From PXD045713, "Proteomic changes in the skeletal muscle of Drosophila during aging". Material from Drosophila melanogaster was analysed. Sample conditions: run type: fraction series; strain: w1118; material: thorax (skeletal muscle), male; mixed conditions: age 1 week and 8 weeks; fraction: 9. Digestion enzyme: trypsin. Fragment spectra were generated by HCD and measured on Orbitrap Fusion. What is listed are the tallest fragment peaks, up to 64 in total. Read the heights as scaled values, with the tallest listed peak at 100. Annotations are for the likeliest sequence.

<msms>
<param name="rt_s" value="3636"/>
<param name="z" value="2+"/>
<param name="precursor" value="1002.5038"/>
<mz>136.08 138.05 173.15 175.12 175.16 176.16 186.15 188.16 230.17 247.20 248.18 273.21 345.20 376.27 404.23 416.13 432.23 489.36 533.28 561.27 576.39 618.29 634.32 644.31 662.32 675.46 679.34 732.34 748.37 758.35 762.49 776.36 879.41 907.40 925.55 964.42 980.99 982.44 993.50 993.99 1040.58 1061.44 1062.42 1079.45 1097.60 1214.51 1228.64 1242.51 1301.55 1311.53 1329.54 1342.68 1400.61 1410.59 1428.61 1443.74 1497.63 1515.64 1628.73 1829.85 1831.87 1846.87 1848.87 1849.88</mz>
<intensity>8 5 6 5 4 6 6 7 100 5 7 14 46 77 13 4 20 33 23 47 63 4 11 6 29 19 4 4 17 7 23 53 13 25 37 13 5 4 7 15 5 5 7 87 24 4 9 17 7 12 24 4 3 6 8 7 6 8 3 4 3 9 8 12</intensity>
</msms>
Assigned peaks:
y_1 +K(tmt)	376.27
y_2 +L	489.36
y_3 +S	576.39
y_4 +V	675.46
y_5 +S	762.49
y_6 +Y	925.55
y_7 +D	1040.58
y_8 +G	1097.60
y_9 +M	1228.64
y_10 +N	1342.68
y_11 +T	1443.74
b_1 +(tmt)-D	345.20
b_2 +S	432.23
b_3 +E	561.27
b_4 +T	662.32
b_5 +N	776.36
b_6 +M	907.40
b_7 +G	964.42
b_8 +D	1079.45
b_9 +Y	1242.51
b_10 +S	1329.54
b_11 +V	1428.61
b_12 +S	1515.64
b_13 +L	1628.73
b_4-H2O	644.31
b_5-H2O	758.35
b_8-H2O	1061.44
b_8-NH3	1062.42
b_10-H2O	1311.53
b_11-H2O	1410.59
b_12-H2O	1497.63
a_2	404.23
a_3	533.28
a_4	634.32
a_5	748.37
a_6	879.41
a_9	1214.51
a_10	1301.55
a_11	1400.61
parent-H2O++	993.50
parent-NH3++	993.99
Imm-Y	136.08
intact tag	230.17
Shortlist:
1. (tmt)-DSETNMGDYSVSLK(tmt) (99%)
Theoretical neutral mass: 2002.9923 Da
Share of listed intensity explained: 88%
Protein: SH2/SH3 adapter protein dreadlocks (dock, Q8IPW2)
Residues: 475-488
Taxon: Drosophila melanogaster
Precursor neutral mass: 2002.993 Da
Order not fixed by the main ion series: none